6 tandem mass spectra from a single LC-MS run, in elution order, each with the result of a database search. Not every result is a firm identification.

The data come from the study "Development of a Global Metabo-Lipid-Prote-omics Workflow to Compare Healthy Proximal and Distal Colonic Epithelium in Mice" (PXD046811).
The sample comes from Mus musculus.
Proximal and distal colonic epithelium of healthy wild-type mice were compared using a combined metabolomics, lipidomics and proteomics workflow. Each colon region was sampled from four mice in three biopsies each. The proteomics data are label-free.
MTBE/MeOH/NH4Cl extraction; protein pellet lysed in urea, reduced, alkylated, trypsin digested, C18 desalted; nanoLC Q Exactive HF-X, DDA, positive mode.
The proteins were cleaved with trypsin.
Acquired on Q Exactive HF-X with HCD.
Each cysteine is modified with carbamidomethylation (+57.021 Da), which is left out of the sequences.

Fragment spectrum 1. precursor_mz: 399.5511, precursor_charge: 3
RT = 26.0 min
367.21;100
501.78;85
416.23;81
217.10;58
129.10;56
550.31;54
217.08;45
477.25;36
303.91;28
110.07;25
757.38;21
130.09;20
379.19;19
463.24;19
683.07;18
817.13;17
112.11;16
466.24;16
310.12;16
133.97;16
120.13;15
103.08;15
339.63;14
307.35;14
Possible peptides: unknown

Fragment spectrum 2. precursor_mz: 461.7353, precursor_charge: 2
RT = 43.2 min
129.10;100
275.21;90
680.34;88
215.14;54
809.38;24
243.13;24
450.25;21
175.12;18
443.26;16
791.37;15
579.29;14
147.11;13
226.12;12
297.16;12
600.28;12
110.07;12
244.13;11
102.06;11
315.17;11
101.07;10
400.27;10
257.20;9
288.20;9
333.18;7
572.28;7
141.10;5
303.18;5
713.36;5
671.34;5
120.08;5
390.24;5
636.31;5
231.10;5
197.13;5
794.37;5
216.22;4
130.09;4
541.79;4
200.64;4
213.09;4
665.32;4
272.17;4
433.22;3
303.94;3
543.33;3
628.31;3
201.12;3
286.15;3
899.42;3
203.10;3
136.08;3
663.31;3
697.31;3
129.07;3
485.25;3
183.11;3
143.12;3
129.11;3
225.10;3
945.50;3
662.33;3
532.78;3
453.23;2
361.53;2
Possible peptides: {"LETEFQR": "good, 90%"}
Peaks accounted for: y5 680.34 | a2 215.14 | y6 809.38 | b2 243.13 | y3 450.25 | y1 175.12 | y6-H2O 791.37 | y4 579.29 | immonium E 102.06 | immonium Q 101.07 | y2 303.18 | immonium F 120.08 | y3-NH3 433.22 | y2-NH3 286.15 | y5-NH3 663.31 | y5-H2O 662.33

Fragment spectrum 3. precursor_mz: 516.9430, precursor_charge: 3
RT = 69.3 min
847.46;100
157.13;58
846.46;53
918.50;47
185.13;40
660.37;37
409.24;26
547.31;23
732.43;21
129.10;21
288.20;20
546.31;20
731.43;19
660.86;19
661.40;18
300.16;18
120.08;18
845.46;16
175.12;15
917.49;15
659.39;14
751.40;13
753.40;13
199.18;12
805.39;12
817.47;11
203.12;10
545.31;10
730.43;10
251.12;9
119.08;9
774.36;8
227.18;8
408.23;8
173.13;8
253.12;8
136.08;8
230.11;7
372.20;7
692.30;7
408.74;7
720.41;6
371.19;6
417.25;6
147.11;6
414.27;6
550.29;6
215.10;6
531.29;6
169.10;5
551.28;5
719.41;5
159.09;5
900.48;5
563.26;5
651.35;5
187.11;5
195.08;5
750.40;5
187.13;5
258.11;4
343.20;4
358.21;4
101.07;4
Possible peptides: none found

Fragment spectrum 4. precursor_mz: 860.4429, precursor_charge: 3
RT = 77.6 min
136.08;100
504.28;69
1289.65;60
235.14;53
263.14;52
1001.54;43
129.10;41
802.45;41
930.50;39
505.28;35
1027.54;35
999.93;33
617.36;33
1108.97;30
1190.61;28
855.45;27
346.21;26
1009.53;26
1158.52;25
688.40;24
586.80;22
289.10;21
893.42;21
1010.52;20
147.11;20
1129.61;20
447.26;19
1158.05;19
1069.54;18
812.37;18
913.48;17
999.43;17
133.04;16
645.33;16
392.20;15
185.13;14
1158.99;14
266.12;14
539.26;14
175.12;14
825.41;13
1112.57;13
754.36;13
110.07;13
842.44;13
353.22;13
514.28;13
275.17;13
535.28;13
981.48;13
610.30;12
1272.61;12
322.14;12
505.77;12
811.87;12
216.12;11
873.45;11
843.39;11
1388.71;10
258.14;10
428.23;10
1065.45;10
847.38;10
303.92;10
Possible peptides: unknown

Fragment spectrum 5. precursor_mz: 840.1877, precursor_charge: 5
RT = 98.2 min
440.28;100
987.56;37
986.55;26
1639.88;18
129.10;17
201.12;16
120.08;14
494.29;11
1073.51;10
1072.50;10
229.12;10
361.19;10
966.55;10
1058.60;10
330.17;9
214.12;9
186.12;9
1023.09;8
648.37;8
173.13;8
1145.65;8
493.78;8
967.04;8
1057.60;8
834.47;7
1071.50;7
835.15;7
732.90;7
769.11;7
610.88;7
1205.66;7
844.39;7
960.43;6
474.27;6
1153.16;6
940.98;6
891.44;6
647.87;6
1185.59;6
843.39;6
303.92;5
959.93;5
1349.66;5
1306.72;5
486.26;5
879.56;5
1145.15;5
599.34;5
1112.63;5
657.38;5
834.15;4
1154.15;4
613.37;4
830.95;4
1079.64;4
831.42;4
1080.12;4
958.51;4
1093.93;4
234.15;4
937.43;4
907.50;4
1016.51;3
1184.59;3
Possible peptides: unidentified
Part of the spectrum fits: VETGVLKPGMVVTFAPVNVTTEVK/3 at m/z 839.13, with b2 229.12 | b3 330.17 | b5 486.26 | b6 599.34 | y9 986.55 | y10 1057.60

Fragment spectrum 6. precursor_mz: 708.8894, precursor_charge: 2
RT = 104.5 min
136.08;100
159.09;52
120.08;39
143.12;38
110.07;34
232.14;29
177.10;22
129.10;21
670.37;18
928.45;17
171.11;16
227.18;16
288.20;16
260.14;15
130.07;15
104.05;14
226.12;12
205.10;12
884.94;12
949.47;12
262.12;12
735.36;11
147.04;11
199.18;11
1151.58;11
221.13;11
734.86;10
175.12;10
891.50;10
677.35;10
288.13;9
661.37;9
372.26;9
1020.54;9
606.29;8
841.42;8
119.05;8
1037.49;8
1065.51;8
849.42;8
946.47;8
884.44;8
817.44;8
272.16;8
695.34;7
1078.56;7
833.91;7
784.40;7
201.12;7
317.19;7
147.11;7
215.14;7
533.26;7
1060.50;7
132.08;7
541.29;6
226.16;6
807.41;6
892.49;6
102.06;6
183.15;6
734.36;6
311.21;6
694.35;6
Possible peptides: {"LLLQGLMDSVEAK": "tentative, 50%"}
Peaks accounted for: y1-H2O 129.10 | b2 227.18 | immonium M 104.05 | y9 949.47 | a2 199.18 | y2-NH3 201.12 | y1 147.11 | y10-NH3 1060.50 | immonium E 102.06